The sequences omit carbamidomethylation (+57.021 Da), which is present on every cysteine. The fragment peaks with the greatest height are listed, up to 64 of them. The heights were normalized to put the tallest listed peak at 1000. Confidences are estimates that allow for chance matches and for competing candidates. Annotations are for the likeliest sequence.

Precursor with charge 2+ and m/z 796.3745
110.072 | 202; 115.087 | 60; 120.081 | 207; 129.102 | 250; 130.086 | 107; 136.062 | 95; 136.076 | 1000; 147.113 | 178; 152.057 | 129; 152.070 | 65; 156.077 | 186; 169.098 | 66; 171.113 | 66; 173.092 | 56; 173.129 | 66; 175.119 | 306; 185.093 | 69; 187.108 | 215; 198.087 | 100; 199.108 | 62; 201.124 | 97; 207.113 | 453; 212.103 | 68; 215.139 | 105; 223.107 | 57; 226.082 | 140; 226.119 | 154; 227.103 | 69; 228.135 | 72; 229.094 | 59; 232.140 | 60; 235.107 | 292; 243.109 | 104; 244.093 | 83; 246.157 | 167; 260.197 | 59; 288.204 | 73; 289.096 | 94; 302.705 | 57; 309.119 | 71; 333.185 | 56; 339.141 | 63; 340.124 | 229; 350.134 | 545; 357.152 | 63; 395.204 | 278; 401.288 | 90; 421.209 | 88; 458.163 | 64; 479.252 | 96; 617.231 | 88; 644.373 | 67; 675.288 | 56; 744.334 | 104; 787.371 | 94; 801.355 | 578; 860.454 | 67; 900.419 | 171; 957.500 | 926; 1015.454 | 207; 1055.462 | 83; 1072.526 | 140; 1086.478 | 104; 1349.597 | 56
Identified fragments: [(175.119, "y1 +R"), (288.204, "y2 +L"), (401.288, "y3 +I"), (644.373, "y5 +QD"), (860.454, "y7 +SE"), (957.500, "y8 +P"), (479.252, "y8++"), (1072.526, "y9 +D"), (243.109, "b2 +QN"), (357.152, "b3 +N"), (226.082, "b2-NH3"), (339.141, "b3-H2O"), (340.124, "b3-NH3"), (617.231, "b5-H2O"), (787.371, "precursor-H2O++"), (136.076, "Y immonium")]
Match: QNNYDPSEQDILR - 0.99
Mods: none; Chemical formula: C66H102N20O26; Monoisotopic mass: 1590.7274 Da; Share of listed intensity explained: 35%; Bonds covered: 9 of 12; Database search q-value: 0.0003; Residues whose order the peaks leave open: Q1-N2, S7-E8, Q9-D10

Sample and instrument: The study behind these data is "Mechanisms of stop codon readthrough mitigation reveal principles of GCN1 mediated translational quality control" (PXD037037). The study's record names Caenorhabditis elegans and Homo sapiens. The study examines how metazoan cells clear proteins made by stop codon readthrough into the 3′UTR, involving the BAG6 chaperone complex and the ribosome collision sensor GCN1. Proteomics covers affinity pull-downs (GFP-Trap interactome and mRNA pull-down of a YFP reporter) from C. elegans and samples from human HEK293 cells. enzyme=trypsin. The measurements used Q Exactive HF as the mass spectrometer and HCD for fragmentation.